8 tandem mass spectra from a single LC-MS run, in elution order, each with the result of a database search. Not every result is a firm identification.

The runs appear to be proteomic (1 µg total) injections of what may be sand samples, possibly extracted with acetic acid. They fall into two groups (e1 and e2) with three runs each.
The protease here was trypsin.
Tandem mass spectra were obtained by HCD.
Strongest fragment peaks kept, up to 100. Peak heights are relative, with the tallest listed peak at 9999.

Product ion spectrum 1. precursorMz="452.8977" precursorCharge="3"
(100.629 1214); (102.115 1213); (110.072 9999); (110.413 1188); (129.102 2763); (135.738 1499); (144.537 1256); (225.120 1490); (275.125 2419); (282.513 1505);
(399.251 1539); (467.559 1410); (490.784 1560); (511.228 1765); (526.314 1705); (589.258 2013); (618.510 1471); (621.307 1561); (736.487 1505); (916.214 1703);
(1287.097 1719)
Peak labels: imm(H) = 110.072, y1-H2O = 129.102, b2 = 275.125, y4 = 526.314, b5 = 589.258
Likeliest peptide: HHEGQLENHKK (fair)

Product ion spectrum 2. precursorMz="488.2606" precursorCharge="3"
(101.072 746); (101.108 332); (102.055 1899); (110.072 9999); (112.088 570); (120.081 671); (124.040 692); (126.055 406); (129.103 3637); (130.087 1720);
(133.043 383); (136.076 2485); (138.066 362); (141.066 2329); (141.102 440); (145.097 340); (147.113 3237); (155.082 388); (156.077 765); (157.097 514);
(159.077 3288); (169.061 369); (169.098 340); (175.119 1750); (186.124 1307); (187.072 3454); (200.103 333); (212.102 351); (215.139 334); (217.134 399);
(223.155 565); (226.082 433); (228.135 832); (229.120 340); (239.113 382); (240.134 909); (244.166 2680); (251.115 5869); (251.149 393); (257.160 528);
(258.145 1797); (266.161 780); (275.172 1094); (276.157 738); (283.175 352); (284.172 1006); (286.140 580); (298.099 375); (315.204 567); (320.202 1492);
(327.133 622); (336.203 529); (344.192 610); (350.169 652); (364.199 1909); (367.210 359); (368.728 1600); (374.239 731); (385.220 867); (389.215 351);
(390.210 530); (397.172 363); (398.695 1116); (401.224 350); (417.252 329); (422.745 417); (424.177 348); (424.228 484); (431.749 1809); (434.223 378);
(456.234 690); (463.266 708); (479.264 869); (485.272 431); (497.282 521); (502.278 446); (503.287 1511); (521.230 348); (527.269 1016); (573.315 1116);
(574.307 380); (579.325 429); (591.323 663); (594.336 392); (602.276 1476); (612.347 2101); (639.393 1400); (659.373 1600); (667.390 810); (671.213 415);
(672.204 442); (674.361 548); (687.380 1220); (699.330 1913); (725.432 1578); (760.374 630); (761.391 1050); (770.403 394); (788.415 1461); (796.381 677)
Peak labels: imm(K) = 101.108, imm(E) = 102.055, imm(R-NH3) = 112.088, y1-H2O = 129.103, y1-NH3 = 130.087, y1 = 147.113, y2-H2O = 258.145, y2 = 276.157, y7^2 = 350.169, y8^2 = 398.695, b4 = 497.282, y6 = 602.276, a6 = 639.393, b6 = 667.390, y7 = 699.330, y8 = 796.381
Likeliest peptide: RKPDGLPPPGGDEK (good)
Chemical formula: C63H103N19O21 | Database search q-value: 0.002

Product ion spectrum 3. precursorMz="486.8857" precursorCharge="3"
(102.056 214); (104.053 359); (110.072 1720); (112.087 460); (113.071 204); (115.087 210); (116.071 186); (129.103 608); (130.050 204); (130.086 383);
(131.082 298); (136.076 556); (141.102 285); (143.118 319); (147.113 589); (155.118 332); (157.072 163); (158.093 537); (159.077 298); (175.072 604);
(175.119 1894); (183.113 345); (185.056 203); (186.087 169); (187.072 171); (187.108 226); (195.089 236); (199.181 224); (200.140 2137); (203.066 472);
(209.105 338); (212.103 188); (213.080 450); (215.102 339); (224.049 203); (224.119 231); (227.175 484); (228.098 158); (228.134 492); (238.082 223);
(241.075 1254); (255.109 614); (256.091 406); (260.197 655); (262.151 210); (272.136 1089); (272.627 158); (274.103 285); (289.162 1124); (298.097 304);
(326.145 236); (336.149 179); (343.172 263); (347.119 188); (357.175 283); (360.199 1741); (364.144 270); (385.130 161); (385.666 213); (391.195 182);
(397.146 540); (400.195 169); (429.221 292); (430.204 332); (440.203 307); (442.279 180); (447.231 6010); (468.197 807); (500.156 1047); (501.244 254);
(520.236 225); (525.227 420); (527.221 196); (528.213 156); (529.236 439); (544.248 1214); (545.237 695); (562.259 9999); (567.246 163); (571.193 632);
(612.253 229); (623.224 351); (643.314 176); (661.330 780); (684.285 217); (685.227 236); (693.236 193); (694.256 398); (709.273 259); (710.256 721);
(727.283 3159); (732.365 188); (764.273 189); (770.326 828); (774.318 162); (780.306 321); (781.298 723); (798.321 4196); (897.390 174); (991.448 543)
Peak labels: none
Likeliest peptide: unassigned

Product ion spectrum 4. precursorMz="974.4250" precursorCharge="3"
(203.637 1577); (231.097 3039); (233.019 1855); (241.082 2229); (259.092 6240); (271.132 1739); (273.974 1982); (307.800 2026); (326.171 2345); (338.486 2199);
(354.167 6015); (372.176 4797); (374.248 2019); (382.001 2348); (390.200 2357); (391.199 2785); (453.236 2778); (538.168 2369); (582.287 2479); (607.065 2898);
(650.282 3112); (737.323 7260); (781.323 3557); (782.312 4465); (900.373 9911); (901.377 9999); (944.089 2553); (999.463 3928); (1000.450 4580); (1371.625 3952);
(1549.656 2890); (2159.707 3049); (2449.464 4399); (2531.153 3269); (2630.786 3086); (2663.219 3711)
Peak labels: none
Likeliest peptide: no reliable match

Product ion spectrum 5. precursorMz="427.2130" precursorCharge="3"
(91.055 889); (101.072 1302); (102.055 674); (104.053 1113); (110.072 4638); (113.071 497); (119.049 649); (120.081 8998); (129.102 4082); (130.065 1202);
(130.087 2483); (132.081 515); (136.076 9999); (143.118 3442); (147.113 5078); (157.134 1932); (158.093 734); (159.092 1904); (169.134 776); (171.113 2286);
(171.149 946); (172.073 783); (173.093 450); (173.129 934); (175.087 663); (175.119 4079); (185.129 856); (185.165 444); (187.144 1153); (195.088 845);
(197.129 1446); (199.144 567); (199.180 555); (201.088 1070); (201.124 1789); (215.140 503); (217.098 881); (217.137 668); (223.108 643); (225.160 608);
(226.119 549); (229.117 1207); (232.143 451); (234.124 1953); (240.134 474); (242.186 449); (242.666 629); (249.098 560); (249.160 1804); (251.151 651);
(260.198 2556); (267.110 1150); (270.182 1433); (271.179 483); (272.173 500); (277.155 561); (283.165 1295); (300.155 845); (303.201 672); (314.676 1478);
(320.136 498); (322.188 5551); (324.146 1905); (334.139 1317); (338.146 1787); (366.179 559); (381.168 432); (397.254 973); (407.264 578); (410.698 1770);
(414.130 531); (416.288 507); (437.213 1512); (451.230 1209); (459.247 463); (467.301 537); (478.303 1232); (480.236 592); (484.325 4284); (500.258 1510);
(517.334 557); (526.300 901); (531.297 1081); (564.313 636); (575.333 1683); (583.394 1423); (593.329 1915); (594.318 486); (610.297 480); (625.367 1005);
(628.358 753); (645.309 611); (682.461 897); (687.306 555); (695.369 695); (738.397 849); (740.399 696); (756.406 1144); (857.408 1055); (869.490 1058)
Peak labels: imm(H) = 110.072, imm(F) = 120.081, imm(Y) = 136.076, y1-NH3 = 158.093, imm(W) = 159.092, y1 = 175.119, y2 = 322.188, internal WHG = 381.168, y3 = 437.213, b4 = 480.236, b5 = 593.329, y5 = 687.306, y7 = 857.408
Likeliest peptide: VWHGLSYDFR (good)
Chemical formula: C61H82N16O15 | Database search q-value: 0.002
Apparently also in the isolation window: GLVVPVIR, 2+, precursor 426.79. Ions: b2 = 171.113, b3 = 270.182, y4 = 484.325, y5 = 583.394, y6 = 682.461

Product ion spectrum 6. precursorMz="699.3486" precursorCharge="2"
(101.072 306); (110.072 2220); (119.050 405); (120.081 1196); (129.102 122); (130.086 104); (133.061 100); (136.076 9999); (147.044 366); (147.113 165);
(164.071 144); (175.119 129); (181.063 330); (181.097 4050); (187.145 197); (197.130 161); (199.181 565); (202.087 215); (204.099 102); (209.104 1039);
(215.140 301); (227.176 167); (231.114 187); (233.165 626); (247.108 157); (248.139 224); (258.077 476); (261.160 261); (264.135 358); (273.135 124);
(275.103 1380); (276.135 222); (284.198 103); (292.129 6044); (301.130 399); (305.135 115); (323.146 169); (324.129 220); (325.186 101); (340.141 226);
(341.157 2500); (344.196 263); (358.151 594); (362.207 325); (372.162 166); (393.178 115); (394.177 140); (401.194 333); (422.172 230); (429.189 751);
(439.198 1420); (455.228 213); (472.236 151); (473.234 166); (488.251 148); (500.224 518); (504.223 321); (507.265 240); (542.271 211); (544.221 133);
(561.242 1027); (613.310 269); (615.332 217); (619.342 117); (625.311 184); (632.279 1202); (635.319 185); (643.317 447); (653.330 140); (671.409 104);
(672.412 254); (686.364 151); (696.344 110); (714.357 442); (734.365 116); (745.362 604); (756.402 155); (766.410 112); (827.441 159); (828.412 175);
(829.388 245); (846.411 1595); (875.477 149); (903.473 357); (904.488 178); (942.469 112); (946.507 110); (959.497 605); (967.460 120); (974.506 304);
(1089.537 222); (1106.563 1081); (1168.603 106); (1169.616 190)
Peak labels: none
Likeliest peptide: none found

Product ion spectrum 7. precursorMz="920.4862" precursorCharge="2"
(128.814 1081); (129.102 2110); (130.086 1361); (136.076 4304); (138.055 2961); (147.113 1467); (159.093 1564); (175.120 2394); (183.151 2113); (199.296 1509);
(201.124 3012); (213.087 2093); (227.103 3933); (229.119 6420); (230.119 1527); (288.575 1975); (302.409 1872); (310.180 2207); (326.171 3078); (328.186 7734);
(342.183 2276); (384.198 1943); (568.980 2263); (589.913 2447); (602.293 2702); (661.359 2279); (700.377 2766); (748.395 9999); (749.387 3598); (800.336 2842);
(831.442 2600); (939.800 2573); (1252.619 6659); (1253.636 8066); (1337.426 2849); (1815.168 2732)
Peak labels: y1-H2O = 129.102, y1-NH3 = 130.086, imm(Y) = 136.076, y1 = 147.113, a2 = 201.124, b2 = 229.119, b3-H2O = 310.180, internal PEV = 326.171, b3 = 328.186, y6 = 748.395, y10 = 1252.619
Likeliest peptide: EVVLFPMLYPEVFEK (good)
Chemical formula: C90H134N16O23S | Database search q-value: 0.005

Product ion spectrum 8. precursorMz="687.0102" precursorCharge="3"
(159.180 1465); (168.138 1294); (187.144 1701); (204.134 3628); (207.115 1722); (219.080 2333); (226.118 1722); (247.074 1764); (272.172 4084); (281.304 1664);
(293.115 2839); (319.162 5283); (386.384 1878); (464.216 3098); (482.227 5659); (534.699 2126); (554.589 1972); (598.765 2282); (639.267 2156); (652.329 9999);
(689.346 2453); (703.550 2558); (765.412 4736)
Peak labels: none
Likeliest peptide: unknown